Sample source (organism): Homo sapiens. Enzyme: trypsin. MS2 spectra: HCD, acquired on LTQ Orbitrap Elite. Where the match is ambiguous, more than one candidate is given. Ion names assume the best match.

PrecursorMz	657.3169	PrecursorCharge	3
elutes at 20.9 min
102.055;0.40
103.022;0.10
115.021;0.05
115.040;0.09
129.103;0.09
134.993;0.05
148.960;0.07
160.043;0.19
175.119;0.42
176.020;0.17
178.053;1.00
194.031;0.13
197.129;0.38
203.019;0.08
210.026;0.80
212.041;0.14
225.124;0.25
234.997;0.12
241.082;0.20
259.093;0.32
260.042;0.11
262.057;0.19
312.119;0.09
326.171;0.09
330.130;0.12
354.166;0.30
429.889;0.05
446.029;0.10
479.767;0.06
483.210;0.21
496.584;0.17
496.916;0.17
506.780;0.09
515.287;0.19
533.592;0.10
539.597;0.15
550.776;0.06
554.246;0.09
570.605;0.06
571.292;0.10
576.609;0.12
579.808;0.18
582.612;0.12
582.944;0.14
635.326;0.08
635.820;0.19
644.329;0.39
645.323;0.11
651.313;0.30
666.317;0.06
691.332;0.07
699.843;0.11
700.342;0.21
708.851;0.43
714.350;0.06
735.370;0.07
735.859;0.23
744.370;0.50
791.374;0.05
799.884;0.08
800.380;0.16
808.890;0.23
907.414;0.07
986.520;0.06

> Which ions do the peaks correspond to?
immonium E (102.055), y1 (175.119), a2 (197.129), b2 (225.124), int EE-H2O (241.082), int EE (259.093), int EEA-H2O (312.119), a3 (326.171), int EEA (330.130), b3 (354.166), y8^2+ (479.767), b4 (483.210), y9^2+ (515.287), y14^3+ (539.597), b5 (554.246), y10-NH3^2+ (571.292), y10^2+ (579.808), y15^3+ (582.612), y15^3+ isotope (582.944), y11-H2O^2+ (635.326), y11-NH3^2+ (635.820), y11^2+ (644.329), precursor-H2O^3+ (651.313), y12-H2O^2+ (699.843), y12-NH3^2+ (700.342), y12^2+ (708.851), y13-H2O^2+ (735.370), y13-NH3^2+ (735.859), y13^2+ (744.370), y14-H2O^2+ (799.884), y14-NH3^2+ (800.380), y14^2+ (808.890)

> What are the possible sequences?
(-17.03)-QLEEAEEEAQRANASRR
Confidence in the match: 99%